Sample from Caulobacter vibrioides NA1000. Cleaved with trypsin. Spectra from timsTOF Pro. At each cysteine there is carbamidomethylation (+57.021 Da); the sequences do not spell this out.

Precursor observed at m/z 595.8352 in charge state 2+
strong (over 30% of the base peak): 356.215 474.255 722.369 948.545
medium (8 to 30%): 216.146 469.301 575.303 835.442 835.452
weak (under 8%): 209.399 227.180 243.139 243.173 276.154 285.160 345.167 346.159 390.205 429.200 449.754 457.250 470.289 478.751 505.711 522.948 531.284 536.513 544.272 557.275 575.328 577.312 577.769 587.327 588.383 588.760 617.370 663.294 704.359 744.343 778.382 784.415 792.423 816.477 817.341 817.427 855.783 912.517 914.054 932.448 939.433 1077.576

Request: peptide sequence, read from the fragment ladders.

The precursor is at m/z 595.8352, its charge is 2+, and its neutral mass is 1189.656 Da.

The y-ion series, read from the C-terminus, with a start of 19.018 (water plus a proton):
y2 276.154: +257.136 = tentatively A + W, or E + K, or R + T, order unknown
y4 474.255: +198.101 = tentatively P + T, order unknown
y5 575.303: +101.048 = T
y6 722.369: +147.066 = F
y7 835.452: +113.083 = L/I
y8 948.545: +113.093 = L/I
y9 1077.576: +129.031 = tentatively E
Step from the final y ion to the whole peptide (MH+): 113.09 = L/I

For the b series, read from the N-terminus and start from a proton (1.007):
b2 243.139: +242.132 = tentatively E + L/I, or K + N, order unknown
b3 356.215: +113.076 = L/I
b4 469.301: +113.086 = L/I

These steps get as far as L[gap 129.031]LLFT[gap 198.101][gap 257.136], leaving the gaps open. L = Leu or Ile.

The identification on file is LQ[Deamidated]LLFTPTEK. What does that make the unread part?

Q[Deamidated] accounts for the 129.031 gap (calc. 129.043).
PT accounts for the 198.101 gap (calc. 198.100).
EK accounts for the 257.136 gap (calc. 257.138).
Calculated mass 1189.659 Da; observed 1189.656 Da.

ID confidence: near certain
Assigned peaks:
722.369 y6
948.545 y8
356.215 b3
474.255 y4
835.452 y7
575.303 y5
469.301 b4
276.154 y2
243.139 b2
587.327 precursor-NH3^2
429.200 int TPTE
1077.576 y9
704.359 y6-H2O